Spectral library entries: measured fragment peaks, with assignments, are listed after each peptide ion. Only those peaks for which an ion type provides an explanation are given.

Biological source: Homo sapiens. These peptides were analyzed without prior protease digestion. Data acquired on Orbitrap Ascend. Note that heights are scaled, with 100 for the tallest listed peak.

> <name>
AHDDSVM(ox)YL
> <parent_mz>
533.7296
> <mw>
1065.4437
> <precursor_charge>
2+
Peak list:
<p m="110.07" h="22"/> "immonium H"
<p m="132.10" h="15"/> "y1"
<p m="136.08" h="100"/> "immonium Y"
<p m="209.10" h="14"/> "b2"
<p m="295.17" h="40"/> "y2"
<p m="526.19" h="11"/> "b5"
<p m="607.25" h="32"/> "b6-H2O"
<p m="625.26" h="55"/> "b6"
<p m="772.29" h="98"/> "b7"
Estimated confidence: 0.99

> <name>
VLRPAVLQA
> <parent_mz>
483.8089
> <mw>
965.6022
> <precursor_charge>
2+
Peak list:
<p m="185.17" h="4"/> "a2"
<p m="200.10" h="19"/> "y2-H2O"
<p m="201.09" h="14"/> "y2-NH3"
<p m="218.11" h="4"/> "y2"
<p m="242.15" h="11"/> "internal-LQ"
<p m="314.17" h="5"/> "y3-NH3"
<p m="369.26" h="10"/> "b3"
<p m="375.25" h="8"/> "b7²⁺"
<p m="439.28" h="4"/> "b8²⁺"
<p m="537.35" h="11"/> "b5"
<p m="608.42" h="18"/> "a6"
<p m="636.42" h="100"/> "b6"
<p m="721.51" h="23"/> "a7"
<p m="749.50" h="80"/> "b7"
<p m="877.57" h="3"/> "b8"
Estimated confidence: 0.99

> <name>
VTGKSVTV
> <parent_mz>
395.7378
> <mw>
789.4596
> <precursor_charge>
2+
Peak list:
<p m="118.09" h="8"/> "y1"
<p m="173.13" h="35"/> "a2"
<p m="186.12" h="13"/> "internal-GK"
<p m="201.12" h="27"/> "b2"
<p m="219.13" h="16"/> "y2"
<p m="269.16" h="18"/> "internal-TGK-H2O"
<p m="287.17" h="5"/> "internal-TGK"
<p m="372.22" h="10"/> "internal-GKSV"
<p m="374.20" h="13"/> "internal-TGKS"
<p m="445.28" h="7"/> "a5"
<p m="455.26" h="21"/> "b5-H2O"
<p m="473.27" h="34"/> "b5"
<p m="554.33" h="6"/> "b6-H2O"
<p m="572.34" h="6"/> "b6"
<p m="590.35" h="55"/> "y6"
<p m="655.38" h="15"/> "b7-H2O"
<p m="673.39" h="21"/> "b7"
<p m="691.40" h="100"/> "y7"
Estimated confidence: 0.95